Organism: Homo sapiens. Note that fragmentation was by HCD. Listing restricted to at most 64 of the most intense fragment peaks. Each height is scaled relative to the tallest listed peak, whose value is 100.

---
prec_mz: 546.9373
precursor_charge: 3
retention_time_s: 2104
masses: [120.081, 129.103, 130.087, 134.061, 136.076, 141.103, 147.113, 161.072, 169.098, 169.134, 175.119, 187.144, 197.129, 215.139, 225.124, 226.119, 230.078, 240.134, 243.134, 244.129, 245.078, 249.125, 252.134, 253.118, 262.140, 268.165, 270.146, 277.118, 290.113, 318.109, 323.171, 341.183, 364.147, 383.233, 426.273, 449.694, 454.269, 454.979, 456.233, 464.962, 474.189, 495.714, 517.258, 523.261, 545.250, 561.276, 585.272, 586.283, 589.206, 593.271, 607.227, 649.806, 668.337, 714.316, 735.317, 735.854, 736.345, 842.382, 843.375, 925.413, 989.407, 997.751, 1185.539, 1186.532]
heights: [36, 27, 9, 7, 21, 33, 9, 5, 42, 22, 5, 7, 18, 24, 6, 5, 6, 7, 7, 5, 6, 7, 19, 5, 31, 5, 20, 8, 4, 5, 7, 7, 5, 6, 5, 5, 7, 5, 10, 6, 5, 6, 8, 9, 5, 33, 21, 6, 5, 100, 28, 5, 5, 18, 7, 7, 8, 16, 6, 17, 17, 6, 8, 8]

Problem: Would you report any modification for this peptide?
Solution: Yes, it has oxidation on M8.

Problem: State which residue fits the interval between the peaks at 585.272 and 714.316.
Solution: Gap: 129.044 | Match: glutamate (E) | Residue mass: 129.043

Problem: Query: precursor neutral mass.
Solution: Computed: 1637.790 Da. Method: (m/z − 1.00728) × 3.

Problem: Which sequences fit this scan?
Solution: APATLPVM[+15.9949]QEEHGSR - high, 99%

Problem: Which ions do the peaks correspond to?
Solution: 141.103 is a2; 169.098 is b2; 175.119 is y1; 240.134 is b3; 252.134 is internal PAT-H2O; 270.146 is internal PAT; 323.171 is b4-H2O; 341.183 is b4; 426.273 is a5; 454.269 is b5; 456.233 is y4; 585.272 is y5; 593.271 is y10++; 649.806 is y11++; 714.316 is y6; 735.854 is y13++; 842.382 is y7; 925.413 is y8-CH4SO; 989.407 is y8; 1185.539 is y10

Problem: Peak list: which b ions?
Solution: b2, b3, b4 and b5.

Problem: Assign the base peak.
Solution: The peak at m/z 593.271 comes from y10++, that is, the last 10 residues (PVMQEEHGSR), charge 2+.

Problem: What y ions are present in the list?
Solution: y1, y4, y5, y6, y7, y8, y10, y11 and y13.